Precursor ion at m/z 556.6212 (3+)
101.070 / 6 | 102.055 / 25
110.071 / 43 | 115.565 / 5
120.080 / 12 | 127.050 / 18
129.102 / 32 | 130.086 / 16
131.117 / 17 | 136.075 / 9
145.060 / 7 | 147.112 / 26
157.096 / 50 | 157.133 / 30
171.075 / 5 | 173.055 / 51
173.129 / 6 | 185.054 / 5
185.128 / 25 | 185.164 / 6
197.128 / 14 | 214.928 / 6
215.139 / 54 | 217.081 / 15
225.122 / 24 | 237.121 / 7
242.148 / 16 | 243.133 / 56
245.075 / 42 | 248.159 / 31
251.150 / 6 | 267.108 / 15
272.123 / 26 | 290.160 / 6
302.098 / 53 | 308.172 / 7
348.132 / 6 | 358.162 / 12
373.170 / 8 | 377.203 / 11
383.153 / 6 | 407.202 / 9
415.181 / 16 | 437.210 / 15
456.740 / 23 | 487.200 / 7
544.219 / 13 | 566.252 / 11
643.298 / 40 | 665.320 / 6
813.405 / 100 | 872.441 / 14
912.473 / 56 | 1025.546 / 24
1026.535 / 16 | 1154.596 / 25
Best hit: VGDEIEIVGIHEETK - very high
Formula: C72H118N18O27 | Error: +0.2 ppm | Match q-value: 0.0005
Labelled peaks: immonium E (102.055); immonium H (110.071); a2 (129.102); y1-17 (130.086); int(GD-28) (145.060); y1 (147.112); b2 (157.096); int(GD) (173.055); int(EI-28) (215.139); int(DE-28) (217.081); int(EI-18) (225.122); int(EI) (243.133); int(DE) (245.075); y2 (248.159); int(IH) (251.150); int(HE) (267.108); b3 (272.123); int(GDE) (302.098); int(GIH) (308.172); int(DEI) (358.162); y3 (377.203); b4-18 (383.153); y7^2+ (407.202); int(GDEI) (415.181); int(GIHE) (437.210); y8^2+ (456.740); int(DEIE) (487.200); b6 (643.298); y7 (813.405); b9 (912.473); b10 (1025.546); y10 (1154.596)

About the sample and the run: Proteins were digested with trypsin. MS/MS acquired on Q Exactive. Peaks come from MaxQuant's processed lists, in which most multiply charged fragments are given as 1+.